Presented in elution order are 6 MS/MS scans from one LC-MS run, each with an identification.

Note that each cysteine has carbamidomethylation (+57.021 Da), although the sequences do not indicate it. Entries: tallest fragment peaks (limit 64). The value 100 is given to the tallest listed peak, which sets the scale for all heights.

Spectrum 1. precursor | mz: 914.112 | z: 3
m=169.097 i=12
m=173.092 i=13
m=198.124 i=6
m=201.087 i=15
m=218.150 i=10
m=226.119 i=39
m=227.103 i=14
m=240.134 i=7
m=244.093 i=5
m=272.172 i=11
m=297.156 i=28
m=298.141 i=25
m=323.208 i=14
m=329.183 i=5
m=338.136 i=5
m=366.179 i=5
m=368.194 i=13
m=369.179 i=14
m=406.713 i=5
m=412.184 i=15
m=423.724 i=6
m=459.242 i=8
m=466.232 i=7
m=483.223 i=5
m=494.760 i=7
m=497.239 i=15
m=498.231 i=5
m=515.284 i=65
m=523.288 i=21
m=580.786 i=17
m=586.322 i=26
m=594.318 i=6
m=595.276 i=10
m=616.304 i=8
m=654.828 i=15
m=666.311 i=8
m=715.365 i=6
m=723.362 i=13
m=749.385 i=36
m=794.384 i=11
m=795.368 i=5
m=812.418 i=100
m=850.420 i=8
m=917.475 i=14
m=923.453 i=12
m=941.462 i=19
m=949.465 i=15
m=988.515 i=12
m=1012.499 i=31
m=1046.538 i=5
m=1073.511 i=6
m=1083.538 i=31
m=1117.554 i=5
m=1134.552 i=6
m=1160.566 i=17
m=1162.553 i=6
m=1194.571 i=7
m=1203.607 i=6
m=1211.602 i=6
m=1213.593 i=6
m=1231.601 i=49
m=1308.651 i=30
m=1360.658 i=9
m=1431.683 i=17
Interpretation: AEPPKAEPEPAAGDAPQAAEPEAPAEAK isolated at M+1
Match confidence: 99%
Runners-up: n/a
Mods: none
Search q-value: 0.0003
Annotation: 169.097 = int(PA), 173.092 = a2, 198.124 = int(PQ-28), 201.087 = b2, 218.150 = y2, 226.119 = int(PQ), 227.103 = int(EP), 240.134 = int(PAA), 244.093 = int(AGD), 297.156 = int(APQ), 298.141 = b3, 323.208 = int(PPK), 329.183 = y3-18, 368.194 = int(APQA), 369.179 = int(EPAA), 406.713 = y8(2+), 412.184 = int(DAPQ), 466.232 = b9-18(2+), 483.223 = int(PAAGDA), 497.239 = int(PQAAE), 515.284 = y5, 523.288 = b5, 586.322 = y6, 595.276 = int(PEAPAE), 654.828 = y13(2+), 715.365 = y7, 812.418 = y8, 923.453 = y9-18, 941.462 = y9, 949.465 = b9, 1012.499 = y10, 1073.511 = y22(2+), 1083.538 = y11, 1117.554 = b11, 1194.571 = y12-17, 1211.602 = y12, 1308.651 = y13, 1431.683 = b15

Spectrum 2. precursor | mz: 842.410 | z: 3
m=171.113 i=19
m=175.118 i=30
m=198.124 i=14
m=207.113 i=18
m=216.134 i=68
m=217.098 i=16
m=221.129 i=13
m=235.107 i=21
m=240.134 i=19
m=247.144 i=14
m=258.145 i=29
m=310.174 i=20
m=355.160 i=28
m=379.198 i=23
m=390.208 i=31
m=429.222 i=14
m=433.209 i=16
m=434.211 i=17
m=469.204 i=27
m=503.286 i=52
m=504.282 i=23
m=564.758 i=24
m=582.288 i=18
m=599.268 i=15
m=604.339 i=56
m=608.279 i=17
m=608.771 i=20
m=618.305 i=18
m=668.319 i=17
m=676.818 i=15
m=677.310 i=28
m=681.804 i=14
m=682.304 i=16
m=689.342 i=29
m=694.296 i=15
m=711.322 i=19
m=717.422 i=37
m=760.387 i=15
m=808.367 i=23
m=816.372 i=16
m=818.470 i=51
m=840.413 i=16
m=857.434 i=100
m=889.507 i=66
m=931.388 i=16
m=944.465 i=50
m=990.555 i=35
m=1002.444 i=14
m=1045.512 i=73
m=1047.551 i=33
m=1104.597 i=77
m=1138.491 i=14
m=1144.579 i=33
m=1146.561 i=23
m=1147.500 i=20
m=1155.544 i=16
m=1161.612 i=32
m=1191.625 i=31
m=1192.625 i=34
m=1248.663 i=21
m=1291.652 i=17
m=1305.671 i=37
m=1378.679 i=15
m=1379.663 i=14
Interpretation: SKYDSNLGGHSSFVTSPAADNIEK isolated at M+1
Match confidence: 90%
Runners-up: SKYDSN(deam)LGGHSSFVTSPAADNIEK [10%]
Deamidation and a 13C precursor both add about 1 Da.
Mods: none
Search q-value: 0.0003
Annotation for the first candidate: 198.124 = b2-18, 216.134 = b2, 240.134 = int(PAA), 258.145 = y2-18, 355.160 = int(PAAD), 379.198 = b3, 429.222 = y8(2+), 433.209 = b8(2+), 469.204 = int(PAADN), 503.286 = y4, 564.758 = b11-18(2+), 582.288 = int(PAADNI), 608.279 = b12-18(2+), 608.771 = b12-17(2+), 618.305 = y5, 681.804 = b13-18(2+), 682.304 = b13-17(2+), 689.342 = y6, 760.387 = y7, 840.413 = y8-17, 857.434 = y8, 944.465 = y9, 1002.444 = b20-18(2+), 1045.512 = y10, 1144.579 = y11, 1291.652 = y12, 1378.679 = y13

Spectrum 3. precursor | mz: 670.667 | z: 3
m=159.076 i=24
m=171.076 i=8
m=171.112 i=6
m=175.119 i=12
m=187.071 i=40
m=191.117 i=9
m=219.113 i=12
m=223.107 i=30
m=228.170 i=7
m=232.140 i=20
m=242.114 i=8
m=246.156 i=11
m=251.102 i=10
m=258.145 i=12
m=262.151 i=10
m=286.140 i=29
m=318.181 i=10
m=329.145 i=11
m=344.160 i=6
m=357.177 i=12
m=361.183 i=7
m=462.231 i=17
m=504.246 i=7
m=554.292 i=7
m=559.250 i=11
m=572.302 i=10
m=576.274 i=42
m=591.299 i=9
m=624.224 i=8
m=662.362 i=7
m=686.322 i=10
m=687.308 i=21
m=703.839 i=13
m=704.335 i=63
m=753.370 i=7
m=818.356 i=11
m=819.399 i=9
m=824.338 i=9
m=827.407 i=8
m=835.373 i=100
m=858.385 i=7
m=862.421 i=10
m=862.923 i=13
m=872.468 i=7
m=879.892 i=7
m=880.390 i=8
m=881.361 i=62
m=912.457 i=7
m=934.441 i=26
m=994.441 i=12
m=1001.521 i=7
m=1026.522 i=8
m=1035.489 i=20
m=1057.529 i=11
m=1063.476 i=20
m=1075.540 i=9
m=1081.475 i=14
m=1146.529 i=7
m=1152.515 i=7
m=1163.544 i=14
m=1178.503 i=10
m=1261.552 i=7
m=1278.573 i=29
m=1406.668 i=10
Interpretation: GEVAFVKDQTVMQNTEGR isolated at M+1
Match confidence: 99%
Runners-up: n/a
Mods: none
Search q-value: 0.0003
Annotation: 159.076 = a2, 171.112 = int(VA), 175.119 = y1, 187.071 = b2, 191.117 = int(AF-28), 219.113 = int(AF), 223.107 = y4-17(2+), 228.170 = int(VK), 232.140 = y2, 258.145 = a3, 286.140 = b3, 318.181 = int(VAF), 344.160 = y3-17, 357.177 = b4, 361.183 = y3, 462.231 = y4, 504.246 = b5, 559.250 = y5-17, 576.274 = y5, 686.322 = y6-18, 687.308 = y6-17, 703.839 = y12(2+), 704.335 = y6, 753.370 = y13(2+), 835.373 = y7, 862.421 = y15(2+), 862.923 = y15(2+)+i, 934.441 = y8, 1035.489 = y9, 1057.529 = b10-18, 1075.540 = b10, 1146.529 = y10-17, 1163.544 = y10, 1261.552 = y11-17, 1278.573 = y11, 1406.668 = y12

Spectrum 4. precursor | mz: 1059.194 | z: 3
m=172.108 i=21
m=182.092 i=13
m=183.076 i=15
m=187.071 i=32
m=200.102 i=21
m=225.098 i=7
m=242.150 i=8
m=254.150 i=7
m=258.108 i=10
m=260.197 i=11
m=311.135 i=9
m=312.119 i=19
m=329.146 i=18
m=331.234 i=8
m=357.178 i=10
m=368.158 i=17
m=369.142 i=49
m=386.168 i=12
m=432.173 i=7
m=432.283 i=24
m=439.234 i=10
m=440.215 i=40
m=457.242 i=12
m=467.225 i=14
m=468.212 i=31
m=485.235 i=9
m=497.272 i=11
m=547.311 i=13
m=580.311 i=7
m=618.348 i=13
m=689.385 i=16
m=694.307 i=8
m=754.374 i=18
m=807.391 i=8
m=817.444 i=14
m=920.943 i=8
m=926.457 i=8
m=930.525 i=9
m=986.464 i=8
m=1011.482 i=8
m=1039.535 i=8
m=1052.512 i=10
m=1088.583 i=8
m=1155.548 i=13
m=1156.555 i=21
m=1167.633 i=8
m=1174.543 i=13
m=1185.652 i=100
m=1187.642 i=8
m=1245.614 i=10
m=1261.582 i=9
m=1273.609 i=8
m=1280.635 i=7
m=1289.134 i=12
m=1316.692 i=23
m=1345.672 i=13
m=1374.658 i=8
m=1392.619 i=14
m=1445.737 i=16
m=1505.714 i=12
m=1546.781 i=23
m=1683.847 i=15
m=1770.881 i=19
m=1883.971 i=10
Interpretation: QAEGVLSSQEYVLSHTEMPGTLQAADTAIK isolated at M+1
Match confidence: 99%
Runners-up: n/a
Mods: none
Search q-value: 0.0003
Annotation: 172.108 = a2, 182.092 = b2-18, 183.076 = b2-17, 187.071 = int(EG), 200.102 = b2, 225.098 = int(SH), 242.150 = int(LQ), 258.108 = int(QE), 260.197 = y2, 311.135 = b3-18, 312.119 = b3-17, 329.146 = b3, 331.234 = y3, 357.178 = int(AEGV), 368.158 = b4-18, 369.142 = b4-17, 386.168 = b4, 432.173 = int(SSQE), 432.283 = y4, 439.234 = int(LSHT), 457.242 = a5, 467.225 = b5-18, 468.212 = b5-17, 485.235 = b5, 497.272 = int(PGTLQ), 547.311 = y5, 580.311 = b6-18, 618.348 = y6, 689.385 = y7, 754.374 = b8-18, 817.444 = y8, 920.943 = b17-18(2+), 930.525 = y9, 986.464 = b18-18(2+), 1011.482 = b10-18, 1167.633 = y12-18, 1174.543 = b11-18, 1185.652 = y12, 1245.614 = y23(2+), 1273.609 = b12-18, 1289.134 = y24(2+), 1316.692 = y13, 1345.672 = y25(2+), 1445.737 = y14, 1505.714 = b29-18(2+), 1546.781 = y15, 1683.847 = y16, 1770.881 = y17, 1883.971 = y18

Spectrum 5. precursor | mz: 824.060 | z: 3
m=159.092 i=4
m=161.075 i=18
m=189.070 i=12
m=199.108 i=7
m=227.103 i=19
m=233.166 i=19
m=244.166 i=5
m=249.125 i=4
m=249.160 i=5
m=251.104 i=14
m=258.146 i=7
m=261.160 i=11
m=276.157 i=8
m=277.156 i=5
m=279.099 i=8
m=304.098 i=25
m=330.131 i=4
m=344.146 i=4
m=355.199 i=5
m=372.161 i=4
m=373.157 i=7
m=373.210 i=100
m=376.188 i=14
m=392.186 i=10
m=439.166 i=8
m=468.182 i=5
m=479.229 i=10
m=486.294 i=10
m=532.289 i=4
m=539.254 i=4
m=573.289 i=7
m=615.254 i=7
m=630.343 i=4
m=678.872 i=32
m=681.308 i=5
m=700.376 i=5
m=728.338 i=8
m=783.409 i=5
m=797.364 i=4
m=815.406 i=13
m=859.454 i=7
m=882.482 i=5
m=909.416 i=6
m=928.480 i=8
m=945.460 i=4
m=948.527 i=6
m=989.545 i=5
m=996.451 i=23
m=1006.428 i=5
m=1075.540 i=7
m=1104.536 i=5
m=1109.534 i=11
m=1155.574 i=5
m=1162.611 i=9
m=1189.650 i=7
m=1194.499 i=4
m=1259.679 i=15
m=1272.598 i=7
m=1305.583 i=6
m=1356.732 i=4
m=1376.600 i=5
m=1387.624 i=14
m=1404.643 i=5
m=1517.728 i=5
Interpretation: GMDYLFSQHDLSFLDDVIPEK isolated at M+1
Match confidence: 90%
Runners-up: n/a
Mods: none
Annotation: 161.075 = a2, 189.070 = b2, 258.146 = y2-18, 276.157 = y2, 304.098 = b3, 330.131 = int(DDV), 344.146 = int(LDD), 355.199 = y3-18, 373.210 = y3, 376.188 = int(FLD), 392.186 = int(DYL), 468.182 = int(SQHD), 486.294 = y4, 539.254 = int(DYLF), 573.289 = y10-17(2+), 700.376 = y6, 815.406 = y7, 928.480 = y8, 945.460 = y16(2+), 1162.611 = y10, 1194.499 = b10, 1376.600 = b12-18

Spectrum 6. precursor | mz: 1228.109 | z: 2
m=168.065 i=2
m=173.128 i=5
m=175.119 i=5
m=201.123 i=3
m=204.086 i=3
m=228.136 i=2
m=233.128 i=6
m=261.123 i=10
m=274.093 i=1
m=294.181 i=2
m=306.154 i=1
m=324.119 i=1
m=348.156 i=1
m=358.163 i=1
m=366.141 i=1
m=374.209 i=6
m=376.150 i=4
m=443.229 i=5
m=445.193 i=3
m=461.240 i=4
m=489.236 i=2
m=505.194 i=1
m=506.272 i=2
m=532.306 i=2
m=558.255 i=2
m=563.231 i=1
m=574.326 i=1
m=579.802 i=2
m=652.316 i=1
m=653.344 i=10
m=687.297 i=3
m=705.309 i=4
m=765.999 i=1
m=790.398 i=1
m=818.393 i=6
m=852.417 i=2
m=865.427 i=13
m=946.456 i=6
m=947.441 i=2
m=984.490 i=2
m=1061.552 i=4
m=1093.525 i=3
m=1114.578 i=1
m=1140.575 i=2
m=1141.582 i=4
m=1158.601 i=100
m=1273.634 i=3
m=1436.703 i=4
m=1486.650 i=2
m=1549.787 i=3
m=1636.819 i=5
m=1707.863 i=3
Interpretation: SLEDPYLSIYDPPVPDFTVMR isolated at M+1
Match confidence: 99%
Runners-up: n/a
Mods: none
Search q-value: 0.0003
Annotation: 173.128 = a2, 175.119 = y1, 201.123 = b2, 233.128 = int(PY-28), 261.123 = int(PY), 294.181 = int(PPV), 306.154 = y2, 358.163 = int(LED), 374.209 = int(PYL), 376.150 = int(DPY), 445.193 = b4, 461.240 = int(PYLS), 489.236 = int(DPYL), 505.194 = int(EDPY), 506.272 = y4, 574.326 = int(PYLSI), 579.802 = y10(2+), 653.344 = y5, 687.297 = b6-18, 705.309 = b6, 790.398 = a7, 818.393 = b7, 865.427 = y7, 1061.552 = y9, 1140.575 = y10-18, 1141.582 = y10-17, 1158.601 = y10, 1273.634 = y11, 1436.703 = y12, 1549.787 = y13, 1636.819 = y14

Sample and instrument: Organism of origin: Zalophus californianus. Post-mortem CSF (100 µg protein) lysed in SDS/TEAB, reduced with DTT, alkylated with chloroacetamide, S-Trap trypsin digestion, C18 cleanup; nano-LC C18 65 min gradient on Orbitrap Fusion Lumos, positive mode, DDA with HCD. Sample details: material: cerebrospinal fluid; setting: stranded animals in rehabilitation, collected post-mortem. The protein sample was treated with trypsin for digestion. Run on Orbitrap Fusion Lumos.